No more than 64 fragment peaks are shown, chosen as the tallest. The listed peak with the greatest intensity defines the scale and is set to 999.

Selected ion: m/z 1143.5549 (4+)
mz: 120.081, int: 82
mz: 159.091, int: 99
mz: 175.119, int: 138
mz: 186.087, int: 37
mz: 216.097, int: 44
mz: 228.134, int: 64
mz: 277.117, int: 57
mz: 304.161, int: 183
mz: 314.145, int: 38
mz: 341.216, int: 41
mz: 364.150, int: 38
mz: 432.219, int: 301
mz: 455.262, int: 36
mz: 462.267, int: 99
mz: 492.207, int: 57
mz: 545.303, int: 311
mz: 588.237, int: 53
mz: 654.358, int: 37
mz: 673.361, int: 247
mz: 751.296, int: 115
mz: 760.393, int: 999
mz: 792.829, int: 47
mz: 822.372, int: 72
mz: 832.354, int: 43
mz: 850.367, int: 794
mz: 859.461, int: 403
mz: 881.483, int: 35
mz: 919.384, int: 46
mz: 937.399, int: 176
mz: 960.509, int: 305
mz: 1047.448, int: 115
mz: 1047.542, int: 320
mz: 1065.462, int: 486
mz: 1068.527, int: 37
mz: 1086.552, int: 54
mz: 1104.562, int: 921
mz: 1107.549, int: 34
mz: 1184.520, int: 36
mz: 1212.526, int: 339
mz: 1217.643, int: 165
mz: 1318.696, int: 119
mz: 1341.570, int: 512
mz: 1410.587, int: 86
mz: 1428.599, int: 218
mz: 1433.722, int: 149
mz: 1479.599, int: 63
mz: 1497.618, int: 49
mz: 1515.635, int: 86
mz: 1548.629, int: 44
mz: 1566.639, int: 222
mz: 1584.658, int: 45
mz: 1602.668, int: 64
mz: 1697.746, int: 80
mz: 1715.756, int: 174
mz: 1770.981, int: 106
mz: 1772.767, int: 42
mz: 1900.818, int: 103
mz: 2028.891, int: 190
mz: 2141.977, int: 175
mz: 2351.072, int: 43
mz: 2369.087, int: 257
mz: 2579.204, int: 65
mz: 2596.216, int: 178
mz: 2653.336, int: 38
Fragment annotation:
175.12: y1 +R
304.16: y2 +E
432.22: y3 +Q
545.30: y4 +L
673.36: y5 +Q
760.39: y6 +S
859.46: y7 +V
960.51: y8 +T
1047.54: y9 +S
1104.56: y10 +G
1217.64: y11 +L
1318.70: y12 +T
1433.72: y13 +D
588.24: b5
751.30: b6 +Y
850.37: b7 +V
937.40: b8 +S
1065.46: b9 +Q
1212.53: b10 +F
1341.57: b11 +E
1428.60: b12 +S
1515.64: b13 +S
1602.67: b14 +S
1715.76: b15 +L
1772.77: b16 +G
1900.82: b17 +Q
2028.89: b18 +Q
2141.98: b19 +L
2369.09: b21 +NL
2596.22: b23 +NL
1086.55: y10-18
2653.34: y23-18
832.35: b7-18
919.38: b8-18
1047.45: b9-18
1410.59: b12-18
1497.62: b13-18
1584.66: b14-18
792.83: b14-18^2
1697.75: b15-18
2351.07: b21-18
2579.20: b23-17
822.37: a7
186.09: int(GQ)
216.10: int(SQ)
228.13: int(LN)
277.12: int(FE)
314.15: int(GQQ)
341.22: int(LNL)
364.15: int(FES)
455.26: int(LNLN)
492.21: int(SQFE)
120.08: immonium F
159.09: immonium W
Candidate: D[Carbamidomethyl]SGRDYVSQFESSSLGQQLNLNLLENWDTLGSTVSQLQER - very low; alternatively DSGRD[Carbamidomethyl]YVSQFESSSLGQQLNLNLLENWDTLGSTVSQLQER - very low
Measured neutral mass: 4570.190 Da

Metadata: The sample was taken from Mus musculus. The digest was prepared with trypsin. Spectra from Q Exactive.